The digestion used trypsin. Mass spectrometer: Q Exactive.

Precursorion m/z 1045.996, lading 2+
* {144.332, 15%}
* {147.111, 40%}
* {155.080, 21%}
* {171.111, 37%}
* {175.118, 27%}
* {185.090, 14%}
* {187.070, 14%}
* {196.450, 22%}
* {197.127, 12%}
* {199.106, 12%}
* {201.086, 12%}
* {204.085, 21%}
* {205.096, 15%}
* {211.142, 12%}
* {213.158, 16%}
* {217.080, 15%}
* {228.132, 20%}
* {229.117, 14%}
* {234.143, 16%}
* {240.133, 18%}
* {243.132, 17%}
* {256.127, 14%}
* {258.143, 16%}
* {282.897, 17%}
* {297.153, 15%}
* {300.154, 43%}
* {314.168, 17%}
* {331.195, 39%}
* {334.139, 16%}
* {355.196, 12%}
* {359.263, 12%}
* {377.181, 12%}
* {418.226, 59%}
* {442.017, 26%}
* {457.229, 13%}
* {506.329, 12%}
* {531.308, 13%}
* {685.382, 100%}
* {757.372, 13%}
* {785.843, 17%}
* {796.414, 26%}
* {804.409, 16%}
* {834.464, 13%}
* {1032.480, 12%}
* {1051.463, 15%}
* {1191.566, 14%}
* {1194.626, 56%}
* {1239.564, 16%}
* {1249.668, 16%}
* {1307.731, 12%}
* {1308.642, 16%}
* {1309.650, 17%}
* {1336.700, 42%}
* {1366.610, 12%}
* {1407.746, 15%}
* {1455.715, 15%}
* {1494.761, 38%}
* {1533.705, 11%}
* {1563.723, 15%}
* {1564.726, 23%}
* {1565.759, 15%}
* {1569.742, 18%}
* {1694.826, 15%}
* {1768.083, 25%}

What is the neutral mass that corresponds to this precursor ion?
Mass (neutral) 2089.977 Da, computed as (m/z − 1.00728) × 2.

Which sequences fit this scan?
FGESTGGFNFSFQPGISPSK [confident, 99%]

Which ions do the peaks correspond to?
147.11 y1, 205.10 b2, 234.14 y2, 240.13 int(GIS-H2O), 258.14 int(GIS), 314.17 y3-NH3, 331.20 y3, 334.14 b3, 355.20 int(PGIS), 418.23 y4, 531.31 y5, 685.38 y7, 796.41 y8-NH3, 1308.64 y12, 1309.65 y12 isotope, 1455.72 y13

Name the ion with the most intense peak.
The peak at m/z 685.382 belongs to y7, i.e. the last 7 residues (PGISPSK), charge 1+.

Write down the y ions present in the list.
y1, y2, y3, y4, y5, y7, y12 and y13.